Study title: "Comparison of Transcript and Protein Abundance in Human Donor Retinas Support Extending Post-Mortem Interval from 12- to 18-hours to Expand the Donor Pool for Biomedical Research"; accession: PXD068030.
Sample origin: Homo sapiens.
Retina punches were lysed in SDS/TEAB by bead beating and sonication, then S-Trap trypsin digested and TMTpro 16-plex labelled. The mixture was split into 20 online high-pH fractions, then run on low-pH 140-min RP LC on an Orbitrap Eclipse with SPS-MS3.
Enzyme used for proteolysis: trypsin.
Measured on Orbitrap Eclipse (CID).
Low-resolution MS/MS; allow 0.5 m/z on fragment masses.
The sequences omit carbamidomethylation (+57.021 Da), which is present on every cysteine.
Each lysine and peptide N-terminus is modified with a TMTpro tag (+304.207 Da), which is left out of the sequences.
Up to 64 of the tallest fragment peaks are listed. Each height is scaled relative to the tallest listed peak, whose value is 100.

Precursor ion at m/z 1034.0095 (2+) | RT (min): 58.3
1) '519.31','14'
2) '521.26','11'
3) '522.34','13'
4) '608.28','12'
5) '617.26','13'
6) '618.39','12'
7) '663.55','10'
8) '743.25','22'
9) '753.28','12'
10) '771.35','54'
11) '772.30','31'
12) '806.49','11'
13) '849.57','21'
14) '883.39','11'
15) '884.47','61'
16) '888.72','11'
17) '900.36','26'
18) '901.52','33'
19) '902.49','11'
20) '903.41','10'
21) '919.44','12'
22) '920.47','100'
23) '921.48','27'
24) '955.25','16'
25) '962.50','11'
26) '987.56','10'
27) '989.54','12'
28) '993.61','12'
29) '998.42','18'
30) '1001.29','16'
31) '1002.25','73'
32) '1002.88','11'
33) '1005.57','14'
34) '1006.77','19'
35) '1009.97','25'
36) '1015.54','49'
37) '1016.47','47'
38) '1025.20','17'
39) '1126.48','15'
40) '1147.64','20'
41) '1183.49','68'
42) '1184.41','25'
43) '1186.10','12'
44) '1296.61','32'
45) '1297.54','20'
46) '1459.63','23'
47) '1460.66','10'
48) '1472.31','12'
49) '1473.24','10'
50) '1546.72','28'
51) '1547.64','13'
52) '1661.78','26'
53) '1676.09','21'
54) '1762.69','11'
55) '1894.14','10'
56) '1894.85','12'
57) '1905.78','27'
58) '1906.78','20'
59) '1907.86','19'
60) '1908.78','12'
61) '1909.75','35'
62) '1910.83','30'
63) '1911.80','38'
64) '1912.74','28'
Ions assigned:
m/z 519.31: y5
m/z 1126.48: y10
m/z 1183.49: y11 +G
m/z 1296.61: y12 +I
m/z 1459.63: y13 +Y
m/z 1546.72: y14 +S
m/z 521.26: b2 +SE
m/z 608.28: b3 +S
m/z 771.35: b4 +Y
m/z 884.47: b5 +I
m/z 998.42: b7 +GG
m/z 1661.78: b12
m/z 753.28: b4-H2O
m/z 1025.20: precursor-H2O²⁺
m/z 772.30: b4 iso1
m/z 1184.41: y11 iso1
m/z 1297.54: y12 iso1
m/z 1460.66: y13 iso1
m/z 1547.64: y14 iso1
Interpretation: SESYIGGNCYILSGSR
How sure: 99%
Close rivals: none in contention
Modified residues: only the fixed ones | Mass error: -0.9 ppm | Cleavages seen: 8 of 15 | From protein: Lipopolysaccharide-responsive and beige-like anchor protein (LRBA, P50851) | Protein positions: 2647-2662 | Protein's organism: Homo sapiens | Precursor neutral mass: 2066.004 Da | Order taken from the database: S1-E2, N8-I11, S13-R16